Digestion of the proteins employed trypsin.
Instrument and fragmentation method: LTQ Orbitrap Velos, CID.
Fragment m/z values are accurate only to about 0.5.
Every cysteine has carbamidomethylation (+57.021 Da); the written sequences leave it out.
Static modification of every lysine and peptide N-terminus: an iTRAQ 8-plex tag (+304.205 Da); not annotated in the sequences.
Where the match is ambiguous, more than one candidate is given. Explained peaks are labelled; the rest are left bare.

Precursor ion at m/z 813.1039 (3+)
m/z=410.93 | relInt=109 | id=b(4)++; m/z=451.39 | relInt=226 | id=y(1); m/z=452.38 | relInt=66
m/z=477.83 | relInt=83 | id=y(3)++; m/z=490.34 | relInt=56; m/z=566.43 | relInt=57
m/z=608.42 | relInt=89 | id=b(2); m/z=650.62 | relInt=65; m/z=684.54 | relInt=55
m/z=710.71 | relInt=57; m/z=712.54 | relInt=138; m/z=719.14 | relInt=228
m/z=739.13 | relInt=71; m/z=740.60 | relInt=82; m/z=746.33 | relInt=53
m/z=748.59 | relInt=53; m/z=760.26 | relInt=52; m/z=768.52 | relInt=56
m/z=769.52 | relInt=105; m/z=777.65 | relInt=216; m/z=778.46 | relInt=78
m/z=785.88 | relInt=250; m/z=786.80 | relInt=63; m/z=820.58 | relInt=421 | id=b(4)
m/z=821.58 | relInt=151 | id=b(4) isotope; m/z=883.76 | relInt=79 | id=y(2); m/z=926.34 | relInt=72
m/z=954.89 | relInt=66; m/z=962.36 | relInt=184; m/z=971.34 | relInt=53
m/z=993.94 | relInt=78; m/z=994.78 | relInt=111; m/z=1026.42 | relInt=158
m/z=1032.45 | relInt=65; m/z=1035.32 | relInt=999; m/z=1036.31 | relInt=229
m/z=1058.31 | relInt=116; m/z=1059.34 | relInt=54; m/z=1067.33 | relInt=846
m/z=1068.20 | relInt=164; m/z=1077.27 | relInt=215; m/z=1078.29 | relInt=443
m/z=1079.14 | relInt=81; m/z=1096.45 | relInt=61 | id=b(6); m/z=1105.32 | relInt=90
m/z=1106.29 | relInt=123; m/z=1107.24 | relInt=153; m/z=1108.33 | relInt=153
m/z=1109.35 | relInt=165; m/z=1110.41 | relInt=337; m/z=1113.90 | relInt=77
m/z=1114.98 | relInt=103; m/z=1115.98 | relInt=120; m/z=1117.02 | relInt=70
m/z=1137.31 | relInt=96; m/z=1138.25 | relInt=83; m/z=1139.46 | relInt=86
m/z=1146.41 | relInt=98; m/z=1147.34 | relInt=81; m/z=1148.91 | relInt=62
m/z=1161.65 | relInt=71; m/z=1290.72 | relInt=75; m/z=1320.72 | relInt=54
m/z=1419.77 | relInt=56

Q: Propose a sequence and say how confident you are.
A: FRPDM[Oxidation]EEEEAKK
Est. probability: 98%
Other contenders: none in contention

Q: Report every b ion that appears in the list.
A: b2, b4 and b6.

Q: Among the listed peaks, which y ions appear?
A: y1, y2 and y3.

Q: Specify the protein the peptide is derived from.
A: Proteasome subunit beta type-7 (Psmb7, Q9JHW0, Rattus norvegicus), residues 185 to 196.

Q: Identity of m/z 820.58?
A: m/z 820.58 represents b(4), namely the first 4 residues (FRPD), charge 1+.